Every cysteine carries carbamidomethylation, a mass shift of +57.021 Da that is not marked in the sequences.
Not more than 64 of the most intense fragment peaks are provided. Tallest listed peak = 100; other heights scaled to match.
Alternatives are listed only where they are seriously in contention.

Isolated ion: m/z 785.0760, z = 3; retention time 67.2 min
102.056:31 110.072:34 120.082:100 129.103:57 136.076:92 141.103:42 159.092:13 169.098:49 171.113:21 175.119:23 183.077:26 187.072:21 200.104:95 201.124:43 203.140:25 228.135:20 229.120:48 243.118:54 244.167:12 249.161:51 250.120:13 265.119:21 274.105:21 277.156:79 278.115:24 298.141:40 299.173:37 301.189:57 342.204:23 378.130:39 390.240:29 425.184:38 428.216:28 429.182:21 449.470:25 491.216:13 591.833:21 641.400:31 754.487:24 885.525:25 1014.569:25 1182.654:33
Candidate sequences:
1. AQVEIVTDGEEPAEMIQVLGPK (90%)
PTMs: none | Theoretical neutral mass: 2352.1883 Da | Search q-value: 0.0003 | Protein match: Macrophage-capping protein (CAPG, A0A3Q2H7R9) | Protein positions: 312-333 | Organism: Equus caballus | Residues whose order the peaks leave open: A1-Q2, I5-E11, P12-A13, Q17-L19, P21-K22
Peak labels: 102.056 immonium E; 129.103 y1-H2O; 183.077 b2-NH3; 200.104 b2; 244.167 y2; 274.105 int TDG; 298.141 int EPA; 299.173 b3; 301.189 y3; 342.204 int VEI; 428.216 b4; 429.182 int PAEM; 591.833 y11^2; 641.400 y6; 754.487 y7; 885.525 y8; 1014.569 y9; 1182.654 y11

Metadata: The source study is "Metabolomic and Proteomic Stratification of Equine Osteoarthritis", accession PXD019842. Source species: Equus caballus. The sample: material: synovial fluid; extract: ProteoMiner depleted. Proteins were proteolysed with trypsin. For these measurements the instrument was Q Exactive.